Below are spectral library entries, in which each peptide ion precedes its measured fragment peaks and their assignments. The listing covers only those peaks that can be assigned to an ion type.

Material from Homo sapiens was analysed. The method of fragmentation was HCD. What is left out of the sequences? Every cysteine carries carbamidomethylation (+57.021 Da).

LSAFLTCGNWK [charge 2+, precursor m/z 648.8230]
120.081:100 [immonium F] 129.102:34 [y1-H2O]
130.086:13 [y1-NH3] 147.113:23 [y1]
159.076:4 [int SA] 159.091:11 [immonium W]
173.129:28 [a2] 183.113:38 [b2-H2O]
187.144:12 [int LT-CO] 191.118:13 [int AF-CO]
197.128:3 [int LT-H2O] 201.123:29 [b2]
215.139:14 [int LT] 219.113:16 [int AF]
233.165:15 [int FL-CO] 254.150:46 [b3-H2O]
261.158:5 [int FL] 272.162:16 [b3]
288.136:3 [int SAF-H2O] 306.146:20 [int SAF]
333.190:12 [y2] 391.234:14 [a4]
419.228:11 [b4] 504.251:16 [y4]
664.289:18 [y5] 765.334:68 [y6]
878.418:47 [y7] 1025.487:29 [y8]
1096.525:31 [y9] 1183.553:20 [y10]
ID confidence: 0.99